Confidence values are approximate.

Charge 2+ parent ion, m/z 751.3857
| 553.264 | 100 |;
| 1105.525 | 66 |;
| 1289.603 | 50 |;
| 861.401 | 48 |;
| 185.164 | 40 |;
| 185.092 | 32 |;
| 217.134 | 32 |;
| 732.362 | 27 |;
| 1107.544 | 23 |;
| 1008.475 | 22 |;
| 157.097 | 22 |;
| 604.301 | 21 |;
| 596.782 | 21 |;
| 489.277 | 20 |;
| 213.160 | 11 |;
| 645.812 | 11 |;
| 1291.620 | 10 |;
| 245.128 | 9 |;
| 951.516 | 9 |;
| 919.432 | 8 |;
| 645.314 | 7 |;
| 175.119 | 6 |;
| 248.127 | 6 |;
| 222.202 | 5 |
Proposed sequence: VLPSPFEQDSLNR (99%)
Mods: none; Precursor error: -0.3 ppm; Matched intensity: 90%; Protein: UDP-glucose:(Heptosyl) LPS alpha 1,3-glucosyltransferase WaaG (waaG, Q9HUF6); Neutral mass: 1500.757 Da
Ions assigned:
m/z 157.10: int(PS-CO)
m/z 175.12: y1
m/z 185.09: int(PS)
m/z 185.16: a2
m/z 213.16: b2
m/z 217.13: int(PF-CO)
m/z 245.13: int(PF)
m/z 489.28: y4
m/z 553.26: y9++
m/z 596.78: y10++
m/z 604.30: y5
m/z 645.31: y11++
m/z 645.81: y11++ M+1
m/z 732.36: y6
m/z 861.40: y7
m/z 1008.48: y8
m/z 1105.53: y9
m/z 1289.60: y11

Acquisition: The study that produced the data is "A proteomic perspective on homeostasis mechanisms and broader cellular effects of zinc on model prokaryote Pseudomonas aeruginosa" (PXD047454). Material from Pseudomonas aeruginosa PAO1 was analysed. Conditions of this sample: material: cells; medium: M9 minimal medium; time: 16 h (mid-log phase). The digestion used trypsin. Spectra were acquired on Q Exactive.